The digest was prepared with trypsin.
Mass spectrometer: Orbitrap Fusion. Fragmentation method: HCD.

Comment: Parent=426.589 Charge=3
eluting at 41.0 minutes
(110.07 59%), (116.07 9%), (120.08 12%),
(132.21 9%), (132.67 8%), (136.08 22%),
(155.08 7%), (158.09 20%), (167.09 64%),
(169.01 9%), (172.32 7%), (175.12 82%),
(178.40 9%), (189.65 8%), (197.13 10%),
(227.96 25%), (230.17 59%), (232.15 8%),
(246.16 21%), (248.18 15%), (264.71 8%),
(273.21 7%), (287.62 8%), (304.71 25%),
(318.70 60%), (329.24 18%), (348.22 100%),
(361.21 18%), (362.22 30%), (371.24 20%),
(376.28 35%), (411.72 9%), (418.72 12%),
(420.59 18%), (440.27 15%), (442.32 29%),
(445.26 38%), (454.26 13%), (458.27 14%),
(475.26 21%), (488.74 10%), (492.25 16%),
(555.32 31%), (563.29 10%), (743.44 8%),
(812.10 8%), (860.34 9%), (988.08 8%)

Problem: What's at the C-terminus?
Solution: R (arginine).

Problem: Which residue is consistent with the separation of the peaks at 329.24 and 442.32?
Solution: With a residue mass of 113.08, leucine or isoleucine (L/I) matches the gap of 113.08.

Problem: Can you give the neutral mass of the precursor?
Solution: Multiplying (m/z − 1.00728) by 3 gives a neutral mass of 1276.745 Da.

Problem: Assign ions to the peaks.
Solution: y1 175.12; b3^2 318.70; imm(H) 110.07; cleaved tag 230.17; b6-H2O^2 445.26; y5 555.32; b4^2 362.22; b2 442.32; y8^2 475.26; y1-NH3 158.09; y3 371.24; prec-H2O^3 420.59; b1 329.24; y4-H2O 440.27; y4 458.27; b6^2 454.26; y7^2 418.72; internal PV 197.13

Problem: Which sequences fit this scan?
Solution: (+229.16)-VIH(+57.02)SPSPVR
Assignment confidence: 90%
Lower-ranked matches: n/a

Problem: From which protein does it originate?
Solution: Uncharacterized protein CG45076 (CG45076, C0HK92), residues 76 to 84.

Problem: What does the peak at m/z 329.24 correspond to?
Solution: The peak at m/z 329.24 is b1: the first residue (V), charge 1+.